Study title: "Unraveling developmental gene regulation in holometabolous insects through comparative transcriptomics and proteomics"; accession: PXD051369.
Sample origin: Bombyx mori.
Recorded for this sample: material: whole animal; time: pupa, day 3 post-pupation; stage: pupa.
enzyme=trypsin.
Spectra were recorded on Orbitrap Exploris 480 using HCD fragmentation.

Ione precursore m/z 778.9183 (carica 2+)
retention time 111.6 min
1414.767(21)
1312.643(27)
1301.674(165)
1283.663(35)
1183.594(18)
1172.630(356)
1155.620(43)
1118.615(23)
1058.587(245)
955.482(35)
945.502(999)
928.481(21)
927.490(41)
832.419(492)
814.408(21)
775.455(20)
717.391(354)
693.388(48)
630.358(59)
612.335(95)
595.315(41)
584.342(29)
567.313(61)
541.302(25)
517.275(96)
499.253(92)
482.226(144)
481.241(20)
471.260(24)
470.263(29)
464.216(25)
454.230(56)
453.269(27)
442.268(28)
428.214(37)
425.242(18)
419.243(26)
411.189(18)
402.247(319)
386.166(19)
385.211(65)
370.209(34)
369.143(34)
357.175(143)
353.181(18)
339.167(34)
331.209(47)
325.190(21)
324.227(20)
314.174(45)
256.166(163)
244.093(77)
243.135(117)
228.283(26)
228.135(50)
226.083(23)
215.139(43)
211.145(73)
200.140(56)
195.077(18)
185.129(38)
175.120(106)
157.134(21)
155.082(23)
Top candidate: AALENILDSLDAGVR - very strong, 99%
Molecular formula: C66H113N19O24; Calculated monoisotopic mass: 1555.8206 Da; Precursor error: +0.9 ppm; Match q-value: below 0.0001; Residues whose order the peaks leave open: none
Peaks accounted for: [(945.502, "y9"), (832.419, "y8"), (1172.630, "y11"), (717.391, "y7"), (402.247, "y4"), (1058.587, "y10"), (1301.674, "y12"), (256.166, "b3"), (482.226, "b5-NH3"), (357.175, "int LEN"), (243.135, "int LE"), (175.120, "y1"), (517.275, "y5"), (612.335, "b6"), (499.253, "b5"), (244.093, "int EN"), (385.211, "b4"), (630.358, "y6"), (200.140, "int NI-CO"), (228.135, "int NI"), (331.209, "y3"), (314.174, "int ALE"), (215.139, "int LE-CO"), (595.315, "b6-NH3"), (927.490, "b9"), (185.129, "int AL"), (428.214, "int ALEN"), (1283.663, "b13"), (339.167, "int LEN-H2O"), (470.263, "int LENI"), (584.342, "a6"), (471.260, "a5"), (226.083, "int EN-H2O"), (814.408, "y8-H2O"), (1414.767, "y13"), (928.481, "y9-NH3"), (157.134, "int AL-CO"), (481.241, "b5-H2O")]